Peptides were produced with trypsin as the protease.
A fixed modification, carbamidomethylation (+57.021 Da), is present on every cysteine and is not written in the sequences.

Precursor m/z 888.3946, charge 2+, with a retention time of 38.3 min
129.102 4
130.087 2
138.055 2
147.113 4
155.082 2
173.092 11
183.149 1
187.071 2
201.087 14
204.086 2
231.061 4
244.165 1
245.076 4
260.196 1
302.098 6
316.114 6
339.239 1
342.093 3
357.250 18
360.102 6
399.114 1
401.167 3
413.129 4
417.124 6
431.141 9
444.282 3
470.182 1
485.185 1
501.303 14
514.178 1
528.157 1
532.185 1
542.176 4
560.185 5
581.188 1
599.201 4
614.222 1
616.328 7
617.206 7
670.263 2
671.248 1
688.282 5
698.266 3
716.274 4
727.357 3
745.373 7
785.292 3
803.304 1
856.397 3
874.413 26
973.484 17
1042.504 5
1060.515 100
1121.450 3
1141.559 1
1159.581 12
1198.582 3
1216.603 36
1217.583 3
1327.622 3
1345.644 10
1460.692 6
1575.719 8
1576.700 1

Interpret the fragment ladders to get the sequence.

The precursor's neutral mass is 1774.775 Da, given m/z 888.3946 and charge 2+.

The y ladder begins at 19.018 (water plus a proton) and is read from the C-terminus:
y1 147.113: +128.095 = K
y2 260.196: +113.083 = L/I
y3 357.250: +97.054 = P
y4 444.282: +87.032 = S
y5 501.303: +57.021 = G
y6 616.328: +115.025 = D
y7 745.373: +129.045 = E
y8 874.413: +129.040 = E
y9 973.484: +99.071 = V
y10 1060.515: +87.031 = S
y11 1159.581: +99.066 = V
y12 1216.603: +57.022 = G
y13 1345.644: +129.041 = E
Step from the final y ion to the whole peptide (MH+): 430.14 = residues left unassigned

Series: b; read from: N-terminus; start: a proton (1.007):
b2 201.087: +200.080 = maybe A + E; order not shown
b3 316.114: +115.027 = D
b4 431.141: +115.027 = D
b5 560.185: +129.044 = E
b6 617.206: +57.021 = G
b7 716.274: +99.068 = V
b8 803.304: +87.030 = S

What the steps support is {200.080}DDEGVSVEEDGSPLK; they leave the rest open. L stands for leucine or isoleucine, which have the same mass.

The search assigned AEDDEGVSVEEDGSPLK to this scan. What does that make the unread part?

The gap of 200.080 is AE, calculated 200.080.
Peptide mass: 1774.774 Da (calculated).

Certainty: secure, 99%
Interpreted peaks: y1-H2O+ 129.102; y1-NH3+ 130.087; y1+ 147.113; a2+ 173.092; internal EG 187.071; b2+ 201.087; internal DD 231.061; internal ED 245.076; y2+ 260.196; internal DEG 302.098; b3+ 316.114; y3-H2O+ 339.239; internal EDD-H2O 342.093; y3+ 357.250; internal EDD 360.102; internal DEGV 401.167; b4-H2O+ 413.129; internal DDEG 417.124; b4+ 431.141; y4+ 444.282; y5+ 501.303; a5+ 532.185; b5-H2O+ 542.176; b5+ 560.185; b6-H2O+ 599.201; y6+ 616.328; b6+ 617.206; a7+ 688.282; b7-H2O+ 698.266; b7+ 716.274; y7-H2O+ 727.357; y7+ 745.373; b8-H2O+ 785.292; b8+ 803.304; y8-H2O+ 856.397; y8+ 874.413; y9+ 973.484; y10-H2O+ 1042.504; y10+ 1060.515; y11+ 1159.581; y12-H2O+ 1198.582; y12+ 1216.603; y13-H2O+ 1327.622; y13+ 1345.644; y14+ 1460.692; y15+ 1575.719